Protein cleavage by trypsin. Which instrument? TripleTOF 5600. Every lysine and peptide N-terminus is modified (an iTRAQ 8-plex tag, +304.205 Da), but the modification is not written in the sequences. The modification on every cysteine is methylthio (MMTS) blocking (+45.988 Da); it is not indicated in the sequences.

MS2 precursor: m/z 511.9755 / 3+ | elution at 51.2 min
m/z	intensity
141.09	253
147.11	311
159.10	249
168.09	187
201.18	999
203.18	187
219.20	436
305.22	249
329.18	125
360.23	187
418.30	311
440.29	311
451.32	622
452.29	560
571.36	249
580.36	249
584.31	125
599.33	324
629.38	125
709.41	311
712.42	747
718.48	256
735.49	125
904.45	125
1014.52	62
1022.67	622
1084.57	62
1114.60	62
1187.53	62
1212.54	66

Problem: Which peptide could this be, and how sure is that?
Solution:
1. FFLIEEK: strong

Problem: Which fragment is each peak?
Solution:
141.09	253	none
147.11	311	none
159.10	249	none
168.09	187	none
201.18	999	none
203.18	187	none
219.20	436	none
305.22	249	none
329.18	125	none
360.23	187	none
418.30	311	none
440.29	311	none
451.32	622	y1+
452.29	560	b1+
571.36	249	a2+
580.36	249	y2+
584.31	125	none
599.33	324	none
629.38	125	none
709.41	311	y3+
712.42	747	b3+
718.48	256	none
735.49	125	none
904.45	125	none
1014.52	62	none
1022.67	622	none
1084.57	62	none
1114.60	62	none
1187.53	62	none
1212.54	66	none

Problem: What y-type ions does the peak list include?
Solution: y1, y2 and y3.